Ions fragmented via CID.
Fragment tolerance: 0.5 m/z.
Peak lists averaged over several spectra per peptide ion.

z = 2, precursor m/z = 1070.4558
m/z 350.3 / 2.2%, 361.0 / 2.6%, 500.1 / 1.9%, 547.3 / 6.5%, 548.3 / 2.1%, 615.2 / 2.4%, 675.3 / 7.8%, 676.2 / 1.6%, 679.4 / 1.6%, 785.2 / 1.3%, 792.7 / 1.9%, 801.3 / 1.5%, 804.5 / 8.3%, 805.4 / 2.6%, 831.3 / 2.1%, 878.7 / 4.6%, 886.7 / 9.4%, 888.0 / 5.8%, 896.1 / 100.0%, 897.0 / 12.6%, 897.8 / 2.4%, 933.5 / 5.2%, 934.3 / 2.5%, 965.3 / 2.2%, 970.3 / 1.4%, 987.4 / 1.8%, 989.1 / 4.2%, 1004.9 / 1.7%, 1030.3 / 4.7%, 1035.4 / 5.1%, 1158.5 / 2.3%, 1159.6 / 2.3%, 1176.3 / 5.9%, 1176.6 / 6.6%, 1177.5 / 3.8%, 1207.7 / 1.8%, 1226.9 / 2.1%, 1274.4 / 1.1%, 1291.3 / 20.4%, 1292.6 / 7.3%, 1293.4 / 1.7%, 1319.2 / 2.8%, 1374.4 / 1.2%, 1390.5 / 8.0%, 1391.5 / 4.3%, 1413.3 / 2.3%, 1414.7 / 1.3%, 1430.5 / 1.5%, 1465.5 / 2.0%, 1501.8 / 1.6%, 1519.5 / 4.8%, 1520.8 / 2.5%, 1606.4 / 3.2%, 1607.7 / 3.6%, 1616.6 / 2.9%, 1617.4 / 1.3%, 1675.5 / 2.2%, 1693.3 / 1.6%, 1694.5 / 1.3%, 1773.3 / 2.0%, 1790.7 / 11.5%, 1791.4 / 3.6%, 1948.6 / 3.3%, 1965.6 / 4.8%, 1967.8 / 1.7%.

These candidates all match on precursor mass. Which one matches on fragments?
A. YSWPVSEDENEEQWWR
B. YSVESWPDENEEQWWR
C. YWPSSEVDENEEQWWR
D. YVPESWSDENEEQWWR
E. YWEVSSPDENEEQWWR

C fits best. Matched b and y fragment ions: 12 for A, 15 for B, 18 for C, 11 for D and 15 for E.

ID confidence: secure
Fragment annotation: 896.1 is y14^2+, 1291.3 is y9, 1790.7 is y14, 886.7 is y14-H2O^2+, 804.5 is y5, 1390.5 is y10, 675.3 is y4, 1176.6 is y8, 547.3 is y3, 933.5 is y6, 1965.6 is b15, 1519.5 is y11, 1030.3 is y7-NH3, 1391.5 is y10 isotope, 989.1 is y15^2+, 1177.5 is y8 isotope, 1948.6 is b15-NH3, 805.4 is y5 isotope, 361.0 is y2, 1158.5 is y8-H2O, 350.3 is b2, 1675.5 is y13-H2O, 548.3 is y3 isotope, 831.3 is b7-H2O, 1465.5 is b12, 676.2 is y4 isotope